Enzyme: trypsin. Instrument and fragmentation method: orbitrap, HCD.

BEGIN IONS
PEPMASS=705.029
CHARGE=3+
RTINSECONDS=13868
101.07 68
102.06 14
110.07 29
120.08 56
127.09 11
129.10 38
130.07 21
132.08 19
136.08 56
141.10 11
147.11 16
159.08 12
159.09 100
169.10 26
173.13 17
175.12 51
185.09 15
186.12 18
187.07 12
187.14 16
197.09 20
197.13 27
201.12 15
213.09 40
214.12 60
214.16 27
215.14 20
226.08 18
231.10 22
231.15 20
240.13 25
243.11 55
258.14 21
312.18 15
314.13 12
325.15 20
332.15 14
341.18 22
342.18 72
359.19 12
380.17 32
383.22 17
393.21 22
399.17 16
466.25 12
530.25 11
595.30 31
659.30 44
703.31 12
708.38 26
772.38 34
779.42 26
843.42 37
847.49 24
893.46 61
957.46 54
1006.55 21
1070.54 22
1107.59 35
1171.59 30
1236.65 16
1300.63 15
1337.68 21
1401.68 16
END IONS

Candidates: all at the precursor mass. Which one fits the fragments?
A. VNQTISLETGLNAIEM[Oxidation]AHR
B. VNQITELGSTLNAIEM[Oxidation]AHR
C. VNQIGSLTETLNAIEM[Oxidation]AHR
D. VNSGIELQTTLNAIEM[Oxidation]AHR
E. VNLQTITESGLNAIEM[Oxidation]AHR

Candidate C. Totals of matched b and y ions: 11 for A, 12 for B, 14 for C, 11 for D and 10 for E.

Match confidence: 99%
Peaks accounted for:
mz,ion
101.07,immonium Q
102.06,immonium E
110.07,immonium H
175.12,y1
186.12,a2
197.09,b2-NH3
214.12,b2
240.13,internal IGS-H2O
258.14,internal IGS
312.18,y2
314.13,internal TET-H2O
325.15,b3-NH3
332.15,internal TET
342.18,b3
359.19,internal GSLT
383.22,y3
466.25,y4-CH4SO
530.25,y4
595.30,y5-CH4SO
659.30,y5
708.38,y6-CH4SO
772.38,y6
779.42,y7-CH4SO
843.42,y7
893.46,y8-CH4SO
957.46,y8
1070.54,y9
1107.59,y10-CH4SO
1171.59,y10
1300.63,y11
1337.68,y12-CH4SO
1401.68,y12